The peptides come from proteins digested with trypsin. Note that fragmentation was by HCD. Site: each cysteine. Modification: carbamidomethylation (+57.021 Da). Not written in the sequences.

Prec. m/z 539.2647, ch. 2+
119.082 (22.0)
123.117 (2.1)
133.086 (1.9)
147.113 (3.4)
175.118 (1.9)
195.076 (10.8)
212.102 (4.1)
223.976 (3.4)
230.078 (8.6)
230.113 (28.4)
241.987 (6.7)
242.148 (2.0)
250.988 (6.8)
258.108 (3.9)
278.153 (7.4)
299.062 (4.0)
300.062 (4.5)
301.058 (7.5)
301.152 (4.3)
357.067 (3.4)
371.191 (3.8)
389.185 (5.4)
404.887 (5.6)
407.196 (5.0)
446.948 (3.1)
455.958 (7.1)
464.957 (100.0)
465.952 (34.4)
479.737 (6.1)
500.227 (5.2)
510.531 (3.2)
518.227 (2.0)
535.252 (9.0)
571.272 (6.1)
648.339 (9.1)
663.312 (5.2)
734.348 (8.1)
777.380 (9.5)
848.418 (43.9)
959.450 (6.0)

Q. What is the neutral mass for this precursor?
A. Evaluating 2 × (m/z − 1.00728) gives 1076.515 Da.

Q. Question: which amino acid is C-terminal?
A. The residue is lysine (K).

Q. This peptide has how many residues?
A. Peptide length = 9 residues.

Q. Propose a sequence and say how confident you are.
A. {"TQAEIQEMK": "99%"}

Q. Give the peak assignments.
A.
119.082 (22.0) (n/a)
123.117 (2.1) (n/a)
133.086 (1.9) (n/a)
147.113 (3.4) (y1)
175.118 (1.9) (n/a)
195.076 (10.8) (n/a)
212.102 (4.1) (b2-H2O)
223.976 (3.4) (n/a)
230.078 (8.6) (n/a)
230.113 (28.4) (b2)
241.987 (6.7) (n/a)
242.148 (2.0) (n/a)
250.988 (6.8) (n/a)
258.108 (3.9) (n/a)
278.153 (7.4) (y2)
299.062 (4.0) (n/a)
300.062 (4.5) (n/a)
301.058 (7.5) (n/a)
301.152 (4.3) (b3)
357.067 (3.4) (n/a)
371.191 (3.8) (internal EIQ)
389.185 (5.4) (y3-H2O)
404.887 (5.6) (n/a)
407.196 (5.0) (y3)
446.948 (3.1) (n/a)
455.958 (7.1) (n/a)
464.957 (100.0) (n/a)
465.952 (34.4) (n/a)
479.737 (6.1) (y8-H2O 2+)
500.227 (5.2) (n/a)
510.531 (3.2) (n/a)
518.227 (2.0) (y4-NH3)
535.252 (9.0) (y4)
571.272 (6.1) (n/a)
648.339 (9.1) (y5)
663.312 (5.2) (n/a)
734.348 (8.1) (n/a)
777.380 (9.5) (y6)
848.418 (43.9) (y7)
959.450 (6.0) (y8-NH3)